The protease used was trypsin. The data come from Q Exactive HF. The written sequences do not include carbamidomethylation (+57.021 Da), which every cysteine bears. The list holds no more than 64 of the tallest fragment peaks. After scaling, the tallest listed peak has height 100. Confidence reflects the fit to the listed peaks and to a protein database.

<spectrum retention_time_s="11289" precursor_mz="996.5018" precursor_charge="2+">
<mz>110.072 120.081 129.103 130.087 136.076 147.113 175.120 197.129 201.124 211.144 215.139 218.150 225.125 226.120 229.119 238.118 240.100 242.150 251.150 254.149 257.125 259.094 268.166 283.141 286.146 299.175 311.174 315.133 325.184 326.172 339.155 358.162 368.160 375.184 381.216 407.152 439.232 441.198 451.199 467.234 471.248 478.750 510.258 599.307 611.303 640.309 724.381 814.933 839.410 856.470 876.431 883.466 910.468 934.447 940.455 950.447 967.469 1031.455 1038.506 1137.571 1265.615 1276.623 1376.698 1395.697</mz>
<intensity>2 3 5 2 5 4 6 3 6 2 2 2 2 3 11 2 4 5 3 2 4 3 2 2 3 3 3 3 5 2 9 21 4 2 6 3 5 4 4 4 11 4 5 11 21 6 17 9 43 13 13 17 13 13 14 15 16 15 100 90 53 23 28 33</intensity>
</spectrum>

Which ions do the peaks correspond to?
y1: 147.113
y2: 218.150
y3: 381.216
y4: 510.258
y5: 611.303
y6: 724.381
y7: 839.410
y8: 967.469
y9: 1038.506
y10: 1137.571
y11: 1265.615
b2: 229.119
b3: 358.162
b4: 471.248
b5: 599.307
y1-H2O: 129.103
y1-NH3: 130.087
y8-NH3: 950.447
a2: 201.124
internal LT-H2O: 197.129
internal LT: 215.139
internal LQ: 242.150
internal QQ: 257.125
internal EE: 259.094
imm(Y): 136.076

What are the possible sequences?
VEELQQQVAQDLTEYAK, probability 99%